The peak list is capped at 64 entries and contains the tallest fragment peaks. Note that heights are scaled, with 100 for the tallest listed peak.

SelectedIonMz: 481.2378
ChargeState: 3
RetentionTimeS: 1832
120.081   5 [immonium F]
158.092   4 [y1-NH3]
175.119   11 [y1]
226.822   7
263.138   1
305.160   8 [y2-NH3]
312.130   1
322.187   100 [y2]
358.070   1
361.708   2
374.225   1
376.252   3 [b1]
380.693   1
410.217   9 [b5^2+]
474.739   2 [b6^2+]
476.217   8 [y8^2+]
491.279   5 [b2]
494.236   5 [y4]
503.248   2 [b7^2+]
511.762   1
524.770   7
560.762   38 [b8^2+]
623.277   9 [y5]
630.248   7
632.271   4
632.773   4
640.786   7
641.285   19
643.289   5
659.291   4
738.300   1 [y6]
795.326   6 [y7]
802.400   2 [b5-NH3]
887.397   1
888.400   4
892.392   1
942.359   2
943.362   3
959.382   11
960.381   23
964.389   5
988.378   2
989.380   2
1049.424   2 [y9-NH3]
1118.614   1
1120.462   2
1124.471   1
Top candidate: (tmtpro)-ADRGDEGDFR
Posterior probability: 99%
Next best: none
PTMs: a TMTpro tag on the N-terminus; Monoisotopic mass: 1440.6918 Da; Error: -0.2 ppm; Share of listed intensity explained: 63%; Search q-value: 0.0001; Measured neutral mass: 1440.692 Da

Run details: Proteins were digested with trypsin. The measurements were made on Orbitrap Fusion Lumos.